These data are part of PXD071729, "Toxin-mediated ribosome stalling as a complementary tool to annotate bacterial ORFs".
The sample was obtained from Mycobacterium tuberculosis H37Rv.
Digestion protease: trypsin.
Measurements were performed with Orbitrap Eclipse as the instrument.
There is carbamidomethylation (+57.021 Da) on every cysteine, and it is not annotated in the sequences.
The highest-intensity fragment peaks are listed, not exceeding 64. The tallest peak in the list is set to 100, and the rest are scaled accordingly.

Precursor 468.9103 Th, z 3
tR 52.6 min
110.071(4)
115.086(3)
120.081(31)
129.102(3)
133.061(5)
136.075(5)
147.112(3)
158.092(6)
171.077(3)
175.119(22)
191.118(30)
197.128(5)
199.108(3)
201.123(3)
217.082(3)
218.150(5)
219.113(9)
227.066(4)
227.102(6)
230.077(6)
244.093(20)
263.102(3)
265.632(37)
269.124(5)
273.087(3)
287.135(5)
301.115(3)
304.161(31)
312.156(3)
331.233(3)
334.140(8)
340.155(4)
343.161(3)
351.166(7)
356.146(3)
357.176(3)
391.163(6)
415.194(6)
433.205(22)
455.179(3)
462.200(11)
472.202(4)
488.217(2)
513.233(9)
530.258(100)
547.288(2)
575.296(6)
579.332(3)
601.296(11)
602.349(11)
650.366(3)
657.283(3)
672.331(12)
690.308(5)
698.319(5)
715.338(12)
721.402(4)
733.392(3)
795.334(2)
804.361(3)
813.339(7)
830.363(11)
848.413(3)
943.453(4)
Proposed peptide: KAGAASADMAAELAK (good, 90%)
Modified residues: none | Monoisotopic mass: 1403.7079 Da | Mass error: +0.9 ppm | Intensity explained: 37% | Protein: Conserved protein (Rv3813c, O07810) | Location: 161-175 | Protein's organism: Mycobacterium tuberculosis | Observed mass: 1403.709 Da | Order taken from the database: K1-A7, A10-E12
Explained peaks: 120.081 = b3-H2O²⁺; 129.102 = y1-H2O; 147.112 = y1; 191.118 = b5-H2O²⁺; 201.123 = y2-NH3; 218.150 = y2; 287.135 = internal GAAS; 331.233 = y3; 530.258 = y11-H2O²⁺; 602.349 = y6; 672.331 = b8; 733.392 = y7; 848.413 = y8
Likely also present: AFDQIDNAPEER [z=3] - 175.119 = y1; 219.113 = b2; 304.161 = y2; 334.140 = b3; 433.205 = y3; 462.200 = b4; 601.296 = y5; 690.308 = b6; 715.338 = y6; 830.363 = y7